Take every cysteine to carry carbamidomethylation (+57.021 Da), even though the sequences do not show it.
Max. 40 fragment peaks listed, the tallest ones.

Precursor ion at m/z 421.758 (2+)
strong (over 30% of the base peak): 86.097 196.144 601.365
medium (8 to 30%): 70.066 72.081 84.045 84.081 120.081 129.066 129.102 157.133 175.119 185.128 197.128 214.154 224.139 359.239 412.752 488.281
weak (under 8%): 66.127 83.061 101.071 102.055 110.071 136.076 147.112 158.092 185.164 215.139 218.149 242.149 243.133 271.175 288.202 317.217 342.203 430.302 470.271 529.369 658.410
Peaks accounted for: immonium L/I at 86.097; y5 at 601.365; y4 at 488.281; y3 at 359.239; parent-H2O^2+ at 412.752; y1 at 175.119; a2 at 214.154; b2-H2O at 224.139; immonium E-H2O at 84.045; int. LE at 243.133; immonium E at 102.055; int. LE-CO at 215.139; y2 at 288.202; y4-H2O at 470.271; a1 at 101.071; b2 at 242.149; y1-NH3 at 158.092; y2-NH3 at 271.175
Possible identities:
- QILEALR (prob. 0.99)
Modifications: none
Formula: C37H67N11O11
Intensity explained: 60%
Cleavages seen: 5 of 6
Taxon: Mus musculus
Neutral mass: 841.501 Da
Order not shown by the fragments: Q1-I2
Probable co-eluting peptide: ALEVLVAK (2+, m/z 421.77): y1 at 147.112; b2 at 185.128; y2 at 218.149; y3 at 317.217; y4 at 430.302; y5 at 529.369; y6 at 658.410

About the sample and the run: The sample was sourced from Mus musculus. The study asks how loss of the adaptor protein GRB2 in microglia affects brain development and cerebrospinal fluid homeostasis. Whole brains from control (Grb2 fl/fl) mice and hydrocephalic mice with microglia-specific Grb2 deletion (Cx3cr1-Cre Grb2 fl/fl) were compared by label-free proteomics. Whole brain lysed in RIPA, reduced, alkylated, chloroform/methanol precipitated, LysC/trypsin digested, C18 desalted; nanoLC (nanoACQUITY C18, 180 min gradient) on Q Exactive Plus, data-dependent top-20 HCD, label-free quantification. Experimental condition: material: whole brain; genotype: wild type (Grb2 fl/fl control). Peptides were generated by digestion with trypsin. For these measurements the instrument was Q Exactive Plus and fragmentation was done by HCD.